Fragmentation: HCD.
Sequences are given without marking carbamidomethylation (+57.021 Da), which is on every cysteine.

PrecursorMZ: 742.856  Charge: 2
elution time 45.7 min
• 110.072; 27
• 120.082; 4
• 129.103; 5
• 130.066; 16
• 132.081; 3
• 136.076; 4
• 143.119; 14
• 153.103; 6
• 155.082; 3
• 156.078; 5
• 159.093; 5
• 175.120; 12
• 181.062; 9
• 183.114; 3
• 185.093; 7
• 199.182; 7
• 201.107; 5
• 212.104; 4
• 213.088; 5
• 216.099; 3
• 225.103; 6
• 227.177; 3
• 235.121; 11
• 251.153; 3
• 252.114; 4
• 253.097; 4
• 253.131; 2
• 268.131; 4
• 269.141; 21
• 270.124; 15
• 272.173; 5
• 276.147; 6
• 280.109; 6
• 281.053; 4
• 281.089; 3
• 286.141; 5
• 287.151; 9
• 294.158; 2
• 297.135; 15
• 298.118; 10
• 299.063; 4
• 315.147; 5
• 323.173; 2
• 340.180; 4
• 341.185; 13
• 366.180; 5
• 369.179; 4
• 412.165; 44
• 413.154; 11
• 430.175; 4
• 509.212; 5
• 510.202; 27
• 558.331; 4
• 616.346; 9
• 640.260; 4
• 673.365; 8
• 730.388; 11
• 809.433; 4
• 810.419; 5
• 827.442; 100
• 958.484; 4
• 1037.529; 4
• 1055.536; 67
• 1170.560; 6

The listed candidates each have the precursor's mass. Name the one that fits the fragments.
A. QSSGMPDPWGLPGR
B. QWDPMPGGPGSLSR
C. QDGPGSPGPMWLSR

Answer: B

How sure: 99%
Peak labels:
155.082 → int. PG
159.093 → imm(W)
175.120 → y1
185.093 → int. DP-CO
212.104 → int. PGG
213.088 → int. DP
287.151 → a2
297.135 → b2-H2O
298.118 → b2-NH3
315.147 → b2
366.180 → int. PGGPG
412.165 → b3-H2O
430.175 → b3
510.202 → b4-NH3
616.346 → y6
640.260 → b5-H2O
673.365 → y7
730.388 → y8
809.433 → y9-H2O
810.419 → y9-NH3
827.442 → y9
958.484 → y10
1037.529 → y11-H2O
1055.536 → y11
1170.560 → y12